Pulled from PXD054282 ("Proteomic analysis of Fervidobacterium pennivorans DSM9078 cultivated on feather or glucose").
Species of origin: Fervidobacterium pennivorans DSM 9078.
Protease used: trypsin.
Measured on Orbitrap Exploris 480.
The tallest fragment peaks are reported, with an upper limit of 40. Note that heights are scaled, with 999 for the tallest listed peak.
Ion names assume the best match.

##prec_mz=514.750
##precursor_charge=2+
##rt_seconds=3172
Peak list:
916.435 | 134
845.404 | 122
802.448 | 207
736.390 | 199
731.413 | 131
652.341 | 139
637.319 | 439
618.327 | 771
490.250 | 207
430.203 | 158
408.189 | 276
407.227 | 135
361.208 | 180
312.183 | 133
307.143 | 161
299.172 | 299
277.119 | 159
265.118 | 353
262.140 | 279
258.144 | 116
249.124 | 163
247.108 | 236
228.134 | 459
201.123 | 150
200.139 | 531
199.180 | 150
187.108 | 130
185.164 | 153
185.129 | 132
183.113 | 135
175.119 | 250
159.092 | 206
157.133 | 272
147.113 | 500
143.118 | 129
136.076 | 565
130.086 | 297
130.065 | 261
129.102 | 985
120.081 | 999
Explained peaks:
120.081 → imm(F)
129.102 → y1-18
130.086 → y1-17
136.076 → imm(Y)
147.113 → y1
262.140 → y2
265.118 → a2
361.208 → y3
490.250 → y4
637.319 → y5
736.390 → y6
Sequence: EYVFEVDK - very strong, 99%
PTMs: none; Elemental formula: C48H69N9O16; Theoretical neutral mass: 1027.4862 Da; Intensity explained: 44%; Bonds covered: 6 of 7; Protein match: Large ribosomal subunit protein uL23 (rplW, H9UD95); Location: 26-33; Species: Fervidobacterium pennivorans; Observed mass: 1027.485 Da